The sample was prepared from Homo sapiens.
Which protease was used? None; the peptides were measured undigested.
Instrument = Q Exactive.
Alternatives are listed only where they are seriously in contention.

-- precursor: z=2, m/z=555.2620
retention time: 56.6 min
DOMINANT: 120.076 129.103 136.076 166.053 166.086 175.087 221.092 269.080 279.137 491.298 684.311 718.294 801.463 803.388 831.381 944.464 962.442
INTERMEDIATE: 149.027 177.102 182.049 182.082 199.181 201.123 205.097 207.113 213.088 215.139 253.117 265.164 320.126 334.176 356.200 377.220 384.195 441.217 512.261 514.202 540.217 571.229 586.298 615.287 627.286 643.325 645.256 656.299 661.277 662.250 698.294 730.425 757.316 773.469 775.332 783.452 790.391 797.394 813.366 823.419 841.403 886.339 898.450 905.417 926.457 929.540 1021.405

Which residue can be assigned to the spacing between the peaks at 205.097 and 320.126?
The spacing of 115.029 matches aspartate (D), whose residue mass is 115.027.

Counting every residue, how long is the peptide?
A total of 10 residues.

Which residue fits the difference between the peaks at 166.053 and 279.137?
The separation is 113.084, consistent with leucine or isoleucine (L/I) at residue mass 113.084.

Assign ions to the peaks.
166.05,y1
831.38,b8
962.44,y9
944.46,b9
718.29,b7
803.39,a8
279.14,y2
205.10,b2
320.13,b3
905.42,y8
215.14,y2-CH4SO
177.10,a2
790.39,y7
813.37,b8-H2O
926.46,b9-H2O
643.33,y6
586.30,y5
661.28,b6

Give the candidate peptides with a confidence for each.
FGDFGHGILM[Oxidation] (confidence 99%)

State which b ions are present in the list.
b2, b3, b6, b7, b8 and b9.